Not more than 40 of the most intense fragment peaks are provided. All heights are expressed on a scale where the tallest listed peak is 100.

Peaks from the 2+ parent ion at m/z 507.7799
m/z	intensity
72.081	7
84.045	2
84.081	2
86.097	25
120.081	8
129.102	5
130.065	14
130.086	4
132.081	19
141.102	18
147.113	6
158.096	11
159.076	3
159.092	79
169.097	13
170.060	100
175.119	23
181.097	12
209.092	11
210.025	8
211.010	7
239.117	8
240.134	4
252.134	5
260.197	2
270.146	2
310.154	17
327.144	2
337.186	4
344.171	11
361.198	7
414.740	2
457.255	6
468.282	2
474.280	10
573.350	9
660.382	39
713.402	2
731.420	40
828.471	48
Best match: WPASVLWR
Chance of being right: 99%
Also possible: none found
Theoretical neutral mass: 1013.5447 Da
Precursor error: +0.6 ppm
Intensity explained: 58%
Backbone bonds with an ion: 7 of 7
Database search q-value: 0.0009
From protein: Cytochrome c oxidase subunit I (HYPDE_23698, N0B8P8)
Position in protein: 27-34
Precursor neutral mass: 1013.545 Da
Residues whose order the peaks leave open: none
Interpreted peaks: V immonium 72.08 | L/I immonium 86.10 | int PA-28 141.10 | int AS 159.08 | W immonium 159.09 | int PA 169.10 | y1 175.12 | y2-17 344.17 | y2 361.20 | y7^2 414.74 | y3-17 457.26 | int PASVL 468.28 | y3 474.28 | y4 573.35 | y5 660.38 | y6-18 713.40 | y6 731.42 | y7 828.47

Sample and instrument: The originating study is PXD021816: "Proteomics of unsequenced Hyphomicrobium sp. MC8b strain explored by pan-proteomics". The sample material stems from Hyphomicrobium sp. MC8b. Conditions of this sample: strain: MC8b; material: cells; medium: mineral minimal medium; time: exponential phase; genome: PRJEB40967. The enzyme used for digestion was trypsin. The experiment used Q Exactive HF as its mass spectrometer.